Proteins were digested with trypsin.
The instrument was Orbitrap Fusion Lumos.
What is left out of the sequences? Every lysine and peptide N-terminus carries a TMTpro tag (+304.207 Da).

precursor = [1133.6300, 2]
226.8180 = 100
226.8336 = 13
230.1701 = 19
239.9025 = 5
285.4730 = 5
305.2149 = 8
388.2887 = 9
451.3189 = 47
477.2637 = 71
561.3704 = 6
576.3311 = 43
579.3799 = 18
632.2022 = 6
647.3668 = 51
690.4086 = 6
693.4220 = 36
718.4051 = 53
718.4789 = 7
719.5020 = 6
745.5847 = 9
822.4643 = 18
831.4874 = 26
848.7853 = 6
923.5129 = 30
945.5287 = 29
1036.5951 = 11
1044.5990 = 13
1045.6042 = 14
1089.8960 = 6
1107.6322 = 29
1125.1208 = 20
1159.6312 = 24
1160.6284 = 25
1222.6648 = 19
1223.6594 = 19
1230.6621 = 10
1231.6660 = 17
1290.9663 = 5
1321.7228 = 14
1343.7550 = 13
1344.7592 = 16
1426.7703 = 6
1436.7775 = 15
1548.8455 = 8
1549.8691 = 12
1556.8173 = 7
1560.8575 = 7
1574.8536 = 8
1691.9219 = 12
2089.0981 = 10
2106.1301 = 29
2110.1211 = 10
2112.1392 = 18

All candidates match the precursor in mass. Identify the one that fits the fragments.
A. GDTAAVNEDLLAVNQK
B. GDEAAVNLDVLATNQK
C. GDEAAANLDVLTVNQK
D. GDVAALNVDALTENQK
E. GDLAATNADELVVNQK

D (GDVAALNVDALTENQK).

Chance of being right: 0.99
Identified fragments:
ion	m/z
b2	477.2637
b5	718.4051
b4	647.3668
y1	451.3189
b3	576.3311
y3	693.4220
y5	923.5129
b7	945.5287
y7	1107.6322
b6	831.4874
b9 isotope	1160.6284
b9	1159.6312
prec-17^2+	1125.1208
y8 isotope	1223.6594
y8	1222.6648
y4	822.4643
y2	579.3799
b11 isotope	1344.7592
y9	1321.7228
b8 isotope	1045.6042
b8	1044.5990
b11	1343.7550
y6	1036.5951
b10	1230.6621
y11	1548.8455
tag ion	305.2149
b13-17	1556.8173
b12-18	1426.7703
a5	690.4086
y2-18	561.3704